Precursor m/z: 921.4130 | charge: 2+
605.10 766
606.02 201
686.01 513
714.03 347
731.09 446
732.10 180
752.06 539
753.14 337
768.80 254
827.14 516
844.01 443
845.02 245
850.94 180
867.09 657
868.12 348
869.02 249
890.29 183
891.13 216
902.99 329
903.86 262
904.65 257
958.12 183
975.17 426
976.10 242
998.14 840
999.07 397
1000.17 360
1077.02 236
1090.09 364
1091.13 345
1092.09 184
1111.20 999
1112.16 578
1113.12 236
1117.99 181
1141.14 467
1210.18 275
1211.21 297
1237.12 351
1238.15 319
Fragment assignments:
y5	605.10
y5 isotope	606.02
b7-NH3	714.03
b7	731.09
b7 isotope	732.10
y6	752.06
y6 isotope	753.14
b8	844.01
b8 isotope	845.02
y7	867.09
y7 isotope	868.12
b9-NH3	958.12
b9	975.17
b9 isotope	976.10
y8	998.14
y8 isotope	999.07
b10	1090.09
y9	1111.20
y9 isotope	1112.16
y10	1210.18
b11	1237.12
b11 isotope	1238.15
Peptide: GNEMAEVLMDFPQLTM[Oxidation]
Reliability: very weak
Also possible: none in contention

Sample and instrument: The protease here was trypsin. Note that fragmentation was by CID. Fragment m/z values are accurate only to about 0.5.